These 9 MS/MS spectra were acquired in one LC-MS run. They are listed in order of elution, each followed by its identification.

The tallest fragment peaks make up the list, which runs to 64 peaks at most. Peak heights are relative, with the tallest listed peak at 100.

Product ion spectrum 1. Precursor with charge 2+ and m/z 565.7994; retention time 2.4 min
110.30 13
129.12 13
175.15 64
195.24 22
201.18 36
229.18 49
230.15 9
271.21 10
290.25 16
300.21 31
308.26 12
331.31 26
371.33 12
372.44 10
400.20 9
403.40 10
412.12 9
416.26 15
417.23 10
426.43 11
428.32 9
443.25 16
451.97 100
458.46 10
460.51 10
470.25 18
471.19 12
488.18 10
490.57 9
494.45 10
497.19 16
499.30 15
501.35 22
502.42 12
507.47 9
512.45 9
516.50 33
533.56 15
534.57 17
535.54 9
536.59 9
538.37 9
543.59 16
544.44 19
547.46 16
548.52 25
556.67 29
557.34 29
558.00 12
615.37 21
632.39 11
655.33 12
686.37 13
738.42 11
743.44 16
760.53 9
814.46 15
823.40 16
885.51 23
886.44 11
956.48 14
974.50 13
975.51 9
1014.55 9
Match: VEAAQATERR (0.99)
Elemental formula: C45H79N17O17; Mass error: +0.2 ppm; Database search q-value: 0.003; Protein: Uncharacterized protein YhiI (yhiI, P37626); Position in protein: 195-204; Stretches of unproven order: A6-E8
Ion assignments: 175.15 = y1 | 201.18 = a2 | 229.18 = b2 | 300.21 = b3 | 331.31 = y2 | 371.33 = b4 | 416.26 = y7^2+ | 451.97 = y8^2+ | 499.30 = b5 | 516.50 = y9^2+ | 615.37 = y5-NH3 | 632.39 = y5 | 743.44 = y6-NH3 | 760.53 = y6 | 814.46 = y7-NH3 | 885.51 = y8-NH3 | 886.44 = y8-NH3 isotope | 956.48 = b9 | 1014.55 = y9-NH3

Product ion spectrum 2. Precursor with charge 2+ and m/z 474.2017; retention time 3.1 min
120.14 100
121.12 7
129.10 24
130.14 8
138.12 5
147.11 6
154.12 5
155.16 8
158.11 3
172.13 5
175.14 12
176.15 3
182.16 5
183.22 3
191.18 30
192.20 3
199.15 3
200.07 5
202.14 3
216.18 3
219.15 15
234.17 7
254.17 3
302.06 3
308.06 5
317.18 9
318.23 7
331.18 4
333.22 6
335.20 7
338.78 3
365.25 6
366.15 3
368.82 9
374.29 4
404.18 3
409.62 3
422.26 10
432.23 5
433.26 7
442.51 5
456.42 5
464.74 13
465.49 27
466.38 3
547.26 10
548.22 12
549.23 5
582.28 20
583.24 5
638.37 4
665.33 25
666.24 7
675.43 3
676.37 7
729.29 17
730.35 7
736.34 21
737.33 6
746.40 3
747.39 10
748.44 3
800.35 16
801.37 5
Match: FAM[+15.9949]C[+57.0215]STSK (0.99)
Elemental formula: C38H62N10O14S2; Mass error: +0.0 ppm; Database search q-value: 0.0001; Protein: Beta-lactamase (blaCTX-M-15, A0A348AW30); Position in protein: 69-76; Stretches of unproven order: none
Ion assignments: 129.10 = y1-H2O | 147.11 = y1 | 191.18 = a2 | 216.18 = y2-H2O | 219.15 = b2 | 234.17 = y2 | 317.18 = y3-H2O | 335.20 = y3 | 404.18 = y4-H2O | 422.26 = y4 | 465.49 = precursor-H2O^2+ | 582.28 = y5 | 583.24 = y5 isotope | 729.29 = y6 | 730.35 = y6 isotope | 800.35 = y7

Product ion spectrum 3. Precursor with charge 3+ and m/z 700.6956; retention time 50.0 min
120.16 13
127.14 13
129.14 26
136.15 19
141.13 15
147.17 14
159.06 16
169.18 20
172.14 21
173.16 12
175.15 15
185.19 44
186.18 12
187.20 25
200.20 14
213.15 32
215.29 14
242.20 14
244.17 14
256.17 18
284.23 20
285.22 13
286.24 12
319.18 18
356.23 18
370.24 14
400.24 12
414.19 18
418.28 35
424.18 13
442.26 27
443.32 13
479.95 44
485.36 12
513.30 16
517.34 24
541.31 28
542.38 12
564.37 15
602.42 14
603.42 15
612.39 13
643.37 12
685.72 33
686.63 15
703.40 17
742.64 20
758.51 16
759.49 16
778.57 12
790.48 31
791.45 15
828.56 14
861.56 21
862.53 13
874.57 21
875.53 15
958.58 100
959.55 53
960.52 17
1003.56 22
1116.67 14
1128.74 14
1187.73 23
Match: GNTTGAASIQAGLPASWVVGDK (0.90)
Elemental formula: C91H146N26O31; Mass error: +0.1 ppm; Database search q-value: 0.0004; Protein: Beta-lactamase (blaCTX-M-15, A0A348AW30); Position in protein: 216-237; Stretches of unproven order: G1-N2, T3-A11, G12-L13, G20-D21
Ion assignments: 129.14 = y1-H2O | 147.17 = y1 | 159.06 = imm(W) | 172.14 = b2 | 244.17 = y2-H2O | 256.17 = b3-NH3 | 319.18 = y3 | 356.23 = b4-H2O | 400.24 = y4-H2O | 414.19 = b5-NH3 | 418.28 = y4 | 479.95 = y9^2+ | 517.34 = y5 | 643.37 = b8-NH3 | 703.40 = y6 | 790.48 = y7 | 791.45 = y7 isotope | 861.56 = y8 | 862.53 = y8 isotope | 958.58 = y9 | 959.55 = y9 isotope | 1128.74 = y11

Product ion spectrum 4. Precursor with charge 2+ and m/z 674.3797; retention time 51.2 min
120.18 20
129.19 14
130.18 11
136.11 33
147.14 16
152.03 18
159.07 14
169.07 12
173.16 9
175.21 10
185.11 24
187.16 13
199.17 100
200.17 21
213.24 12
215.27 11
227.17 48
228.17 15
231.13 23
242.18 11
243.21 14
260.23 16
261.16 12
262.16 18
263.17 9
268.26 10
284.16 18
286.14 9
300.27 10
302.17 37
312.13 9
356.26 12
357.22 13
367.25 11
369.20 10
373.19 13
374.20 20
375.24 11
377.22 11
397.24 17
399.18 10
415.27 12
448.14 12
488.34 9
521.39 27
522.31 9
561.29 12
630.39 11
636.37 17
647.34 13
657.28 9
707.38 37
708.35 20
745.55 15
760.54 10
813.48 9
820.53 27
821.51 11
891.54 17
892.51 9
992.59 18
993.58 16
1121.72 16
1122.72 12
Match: LLETAIADFNIK (0.99)
Elemental formula: C62H102N14O19; Mass error: +0.2 ppm; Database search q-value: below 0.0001; Protein: N-acetyl-alpha-D-glucosaminyl-diphospho-ditrans,octacis-undecaprenol 4-epimerase (gnu, Q8X7P7); Position in protein: 18-29; Stretches of unproven order: none
Ion assignments: 120.18 = imm(F) | 129.19 = y1-H2O | 147.14 = y1 | 199.17 = a2 | 227.17 = b2 | 242.18 = y2-H2O | 243.21 = y2-NH3 | 260.23 = y2 | 356.26 = b3 | 357.22 = y3-NH3 | 374.20 = y3 | 521.39 = y4 | 522.31 = y4 isotope | 561.29 = y10^2+ | 636.37 = y5 | 707.38 = y6 | 708.35 = y6 isotope | 820.53 = y7 | 821.51 = y7 isotope | 891.54 = y8 | 892.51 = y8 isotope | 992.59 = y9 | 1121.72 = y10 | 1122.72 = y10 isotope

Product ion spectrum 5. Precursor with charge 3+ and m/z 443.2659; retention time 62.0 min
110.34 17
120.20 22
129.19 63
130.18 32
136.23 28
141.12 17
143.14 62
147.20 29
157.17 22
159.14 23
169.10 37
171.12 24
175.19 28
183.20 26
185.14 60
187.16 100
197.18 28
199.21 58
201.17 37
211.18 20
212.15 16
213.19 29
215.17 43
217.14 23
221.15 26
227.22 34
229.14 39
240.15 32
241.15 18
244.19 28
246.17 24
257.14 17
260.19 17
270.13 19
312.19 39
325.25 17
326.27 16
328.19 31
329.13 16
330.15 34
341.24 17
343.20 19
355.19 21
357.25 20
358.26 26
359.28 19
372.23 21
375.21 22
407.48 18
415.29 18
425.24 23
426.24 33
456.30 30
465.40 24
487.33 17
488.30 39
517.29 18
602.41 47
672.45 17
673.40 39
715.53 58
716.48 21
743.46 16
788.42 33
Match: EGVLDVIDKVLK (0.99)
Elemental formula: C60H106N14O19; Mass error: +0.0 ppm; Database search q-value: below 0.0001; Protein: 5-amino-6-(5-phospho-D-ribitylamino)uracil phosphatase YbjI (ybjI, P75809); Position in protein: 253-264; Stretches of unproven order: E1-G2, V3-L4, D5-V6, K9-V10
Ion assignments: 129.19 = y1-H2O | 147.20 = y1 | 159.14 = a2 | 187.16 = b2 | 260.19 = y2 | 358.26 = y6^2+ | 465.40 = y8^2+ | 487.33 = y4 | 602.41 = y5 | 715.53 = y6 | 716.48 = y6 isotope

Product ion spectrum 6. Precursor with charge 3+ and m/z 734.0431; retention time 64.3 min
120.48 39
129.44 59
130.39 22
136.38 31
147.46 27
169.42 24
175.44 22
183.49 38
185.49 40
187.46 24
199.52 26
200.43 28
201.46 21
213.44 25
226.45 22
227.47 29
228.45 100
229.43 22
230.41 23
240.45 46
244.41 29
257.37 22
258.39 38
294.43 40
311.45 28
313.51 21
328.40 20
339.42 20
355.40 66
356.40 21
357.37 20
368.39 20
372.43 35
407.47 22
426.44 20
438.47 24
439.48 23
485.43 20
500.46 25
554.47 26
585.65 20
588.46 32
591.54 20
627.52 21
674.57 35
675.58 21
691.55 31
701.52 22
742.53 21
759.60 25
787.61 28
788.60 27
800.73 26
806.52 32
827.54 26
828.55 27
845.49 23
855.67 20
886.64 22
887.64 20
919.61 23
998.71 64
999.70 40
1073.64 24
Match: AGVLNEQQAQELIDHFIM[+15.9949]K (0.99)
Elemental formula: C96H154N26O31S; Mass error: +3.7 ppm; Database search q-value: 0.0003; Protein: PFL-like enzyme TdcE (tdcE, P42632); Position in protein: 298-316; Stretches of unproven order: A1-V3, L4-L12
Ion assignments: 120.48 = imm(F) | 129.44 = b2 or y1-H2O | 147.46 = y1 | 200.43 = a3 | 228.45 = b3 | 294.43 = y2 | 313.51 = a4 | 407.47 = y3 | 438.47 = b5-NH3 | 554.47 = y4 | 691.55 = y5 | 806.52 = y6 | 919.61 = y7

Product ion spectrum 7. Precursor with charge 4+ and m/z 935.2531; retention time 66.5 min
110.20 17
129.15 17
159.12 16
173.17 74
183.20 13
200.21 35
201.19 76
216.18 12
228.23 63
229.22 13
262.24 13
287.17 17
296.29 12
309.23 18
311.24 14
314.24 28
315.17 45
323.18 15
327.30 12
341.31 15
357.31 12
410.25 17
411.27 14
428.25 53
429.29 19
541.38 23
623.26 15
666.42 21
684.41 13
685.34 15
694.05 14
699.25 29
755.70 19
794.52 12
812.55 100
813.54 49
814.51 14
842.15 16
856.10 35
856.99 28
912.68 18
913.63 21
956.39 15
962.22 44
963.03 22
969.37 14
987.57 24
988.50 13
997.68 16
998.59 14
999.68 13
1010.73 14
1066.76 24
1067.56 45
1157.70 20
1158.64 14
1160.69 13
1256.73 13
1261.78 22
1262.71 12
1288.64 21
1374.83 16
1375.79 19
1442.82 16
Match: TVINIPGC[+57.0215]PPNPHNFLATVAHIITYGKPPKLDDK (0.90)
Elemental formula: C171H269N45O47S; Mass error: +1.9 ppm; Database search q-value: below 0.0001; Protein: Hydrogenase-2 small chain (hybO, P69743); Position in protein: 184-217; Stretches of unproven order: T1-V2, P6-C8, P9-N11, P12-I22, G26-K27, P28-D32, D33-K34
Ion assignments: 110.20 = imm(H) | 129.15 = y1-H2O | 173.17 = a2 | 183.20 = b2-H2O | 201.19 = b2 | 262.24 = y2 | 296.29 = b3-H2O | 314.24 = b3 | 410.25 = b4-H2O | 428.25 = b4 | 429.29 = b4 isotope | 541.38 = b5 | 794.52 = y7-H2O | 812.55 = y7 | 813.54 = y7 isotope | 962.22 = y26^3+ | 997.68 = y9 | 1066.76 = y29^3+ | 1160.69 = y10 | 1261.78 = y11 | 1262.71 = y11 isotope | 1288.64 = y23^2+ | 1374.83 = y12

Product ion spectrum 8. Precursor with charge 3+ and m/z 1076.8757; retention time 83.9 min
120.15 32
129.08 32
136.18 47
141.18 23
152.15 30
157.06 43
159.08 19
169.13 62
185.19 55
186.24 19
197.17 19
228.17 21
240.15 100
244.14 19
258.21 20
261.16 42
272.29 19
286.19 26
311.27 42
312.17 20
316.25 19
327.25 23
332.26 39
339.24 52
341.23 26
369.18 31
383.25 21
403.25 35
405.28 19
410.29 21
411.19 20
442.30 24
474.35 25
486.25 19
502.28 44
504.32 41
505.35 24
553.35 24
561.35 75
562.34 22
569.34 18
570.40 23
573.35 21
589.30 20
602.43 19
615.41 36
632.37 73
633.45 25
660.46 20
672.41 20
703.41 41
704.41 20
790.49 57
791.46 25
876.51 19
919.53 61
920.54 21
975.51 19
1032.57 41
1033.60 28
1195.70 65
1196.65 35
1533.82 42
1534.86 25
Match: ALTTDSMSSVFSGLVGAAPAAVYIESAAGTAAGGK (0.90)
Elemental formula: C140H226N36O49S; Mass error: +1.0 ppm; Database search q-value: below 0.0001; Protein: Guanine/hypoxanthine permease GhxP (ghxP, P0AF53); Position in protein: 298-332; Stretches of unproven order: A1-L2, T4-D5, M7-A18, P19-V22, G33-K35
Ion assignments: 120.15 = imm(F) | 129.08 = y1-H2O | 136.18 = imm(Y) | 157.06 = a2 | 185.19 = b2 | 244.14 = y3-NH3 | 258.21 = a3 | 261.16 = y3 | 286.19 = b3 | 332.26 = y4 | 403.25 = y5 | 486.25 = y6-H2O | 502.28 = b5 | 504.32 = y6 | 561.35 = y7 | 562.34 = y7 isotope | 589.30 = b6 | 632.37 = y8 | 633.45 = y8 isotope | 703.41 = y9 | 704.41 = y9 isotope | 790.49 = y10 | 791.46 = y10 isotope | 876.51 = b9-H2O | 919.53 = y11 | 920.54 = y11 isotope | 975.51 = b10-H2O | 1032.57 = y12 | 1033.60 = y12 isotope | 1195.70 = y13 | 1196.65 = y13 isotope | 1533.82 = y17 | 1534.86 = y17 isotope

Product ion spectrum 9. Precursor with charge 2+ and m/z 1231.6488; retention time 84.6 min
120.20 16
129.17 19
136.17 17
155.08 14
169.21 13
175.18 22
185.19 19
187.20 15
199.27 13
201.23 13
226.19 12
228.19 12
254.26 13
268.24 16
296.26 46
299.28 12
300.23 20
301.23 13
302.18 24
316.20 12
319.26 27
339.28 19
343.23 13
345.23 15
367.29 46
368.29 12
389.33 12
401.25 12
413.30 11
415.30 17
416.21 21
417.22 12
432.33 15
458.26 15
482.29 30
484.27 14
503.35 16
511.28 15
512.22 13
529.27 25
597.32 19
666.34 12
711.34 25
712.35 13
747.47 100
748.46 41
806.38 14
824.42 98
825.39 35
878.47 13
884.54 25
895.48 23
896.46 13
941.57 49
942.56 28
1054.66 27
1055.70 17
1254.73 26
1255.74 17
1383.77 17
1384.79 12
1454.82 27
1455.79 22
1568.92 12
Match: [-17.0265]-QALADDNLALAESLLGHPFAISGR (0.90)
Elemental formula: C109H172N30O35; Mass error: +9.3 ppm; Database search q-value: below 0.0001; Protein: Bifunctional riboflavin kinase/FMN adenylyltransferase (ribF, P0AG42); Position in protein: 171-194; Stretches of unproven order: Q1-L3, S13-L14, P18-F19, S22-G23
Ion assignments: 120.20 = imm(F) | 155.08 = a2 | 175.18 = y1 | 268.24 = a3 | 296.26 = b3 | 302.18 = y3-NH3 | 319.26 = y3 | 339.28 = a4 | 367.29 = b4 | 368.29 = b4 isotope | 415.30 = y4-NH3 | 432.33 = y4 | 482.29 = b5 | 503.35 = y5 | 597.32 = b6 | 711.34 = b7 | 712.35 = b7 isotope | 747.47 = y7 | 748.46 = y7 isotope | 806.38 = b8-H2O | 824.42 = b8 | 825.39 = b8 isotope | 878.47 = b9-NH3 | 884.54 = y8 | 895.48 = b9 | 896.46 = b9 isotope | 941.57 = y9 | 942.56 = y9 isotope | 1054.66 = y10 | 1055.70 = y10 isotope | 1254.73 = y12 | 1255.74 = y12 isotope | 1383.77 = y13 | 1384.79 = y13 isotope | 1454.82 = y14 | 1455.79 = y14 isotope

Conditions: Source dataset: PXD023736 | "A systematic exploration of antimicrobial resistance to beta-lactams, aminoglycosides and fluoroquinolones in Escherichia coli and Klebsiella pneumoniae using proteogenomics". Source species: Escherichia coli. Sample details: material: cell pellet; medium: Mueller-Hinton II broth; time: overnight culture. The peptides result from digestion with trypsin. Mass spectrometer Orbitrap Fusion Lumos, fragmentation HCD. Low-resolution MS/MS; allow 0.5 m/z on fragment masses.